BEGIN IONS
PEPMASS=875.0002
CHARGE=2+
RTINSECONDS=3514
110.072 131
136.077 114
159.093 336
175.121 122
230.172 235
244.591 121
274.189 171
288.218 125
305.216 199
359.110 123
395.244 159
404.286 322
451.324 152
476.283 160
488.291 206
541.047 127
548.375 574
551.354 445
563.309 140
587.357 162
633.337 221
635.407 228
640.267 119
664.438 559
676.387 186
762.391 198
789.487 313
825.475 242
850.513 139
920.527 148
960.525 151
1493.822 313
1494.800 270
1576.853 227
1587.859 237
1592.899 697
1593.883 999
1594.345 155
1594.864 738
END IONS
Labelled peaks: y2 at 274.189; whole tag at 305.216; b2 at 476.283; y5 at 587.357; b5 at 789.487; b6 at 920.527; y8 at 960.525
Peptide call: (+304.21)-GNSIIMLEALERV - 90%
Modifications: a TMTpro tag on the N-terminus
Mass error: +1.8 ppm
Share of listed intensity explained: 13%
Source protein: Small nuclear ribonucleoprotein G (Snrpg, P62309)
Protein positions: 64-76

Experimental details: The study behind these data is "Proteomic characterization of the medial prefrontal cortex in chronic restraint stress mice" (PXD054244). Sample organism: Mus musculus. Sample details: material: medial prefrontal cortex. enzyme=trypsin. Run on Orbitrap Fusion Lumos.